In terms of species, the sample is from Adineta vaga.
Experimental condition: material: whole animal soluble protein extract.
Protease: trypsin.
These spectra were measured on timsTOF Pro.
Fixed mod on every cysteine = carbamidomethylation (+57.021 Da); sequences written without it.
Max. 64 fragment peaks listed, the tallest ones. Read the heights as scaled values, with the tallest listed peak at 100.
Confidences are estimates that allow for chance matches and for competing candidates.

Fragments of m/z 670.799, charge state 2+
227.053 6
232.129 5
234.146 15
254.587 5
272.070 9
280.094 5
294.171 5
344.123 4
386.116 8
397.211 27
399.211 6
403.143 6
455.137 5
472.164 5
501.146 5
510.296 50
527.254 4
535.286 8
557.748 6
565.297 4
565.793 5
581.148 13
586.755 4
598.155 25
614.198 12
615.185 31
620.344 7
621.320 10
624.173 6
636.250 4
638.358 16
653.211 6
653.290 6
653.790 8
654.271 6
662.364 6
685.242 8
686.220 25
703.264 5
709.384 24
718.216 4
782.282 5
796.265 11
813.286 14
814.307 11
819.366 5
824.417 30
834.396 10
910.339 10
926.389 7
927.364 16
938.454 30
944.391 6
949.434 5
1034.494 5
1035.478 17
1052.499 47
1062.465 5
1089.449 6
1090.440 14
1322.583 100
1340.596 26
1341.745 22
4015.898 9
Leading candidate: QCNNDAQLYSK
Assignment confidence: very strong, 99%
PTMs: only the fixed ones
Theoretical neutral mass: 1339.5827 Da
Bonds covered: 8 of 10
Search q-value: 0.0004
Order not fixed by the main ion series: Q1-C2, S10-K11
Assigned peaks:
234.15	y2
272.07	b2-NH3
344.12	internal NND
386.12	b3-NH3
397.21	y3
403.14	b3
510.30	y4
614.20	b5-H2O
615.19	b5-NH3
620.34	y5-H2O
621.32	y5-NH3
638.36	y5
685.24	b6-H2O
686.22	b6-NH3
709.38	y6
813.29	b7-H2O
824.42	y7
926.39	b8-H2O
927.36	b8-NH3
938.45	y8
944.39	b8
1034.49	y9-H2O
1035.48	y9-NH3
1052.50	y9
1089.45	b9-H2O
1090.44	b9-NH3
1340.60	prec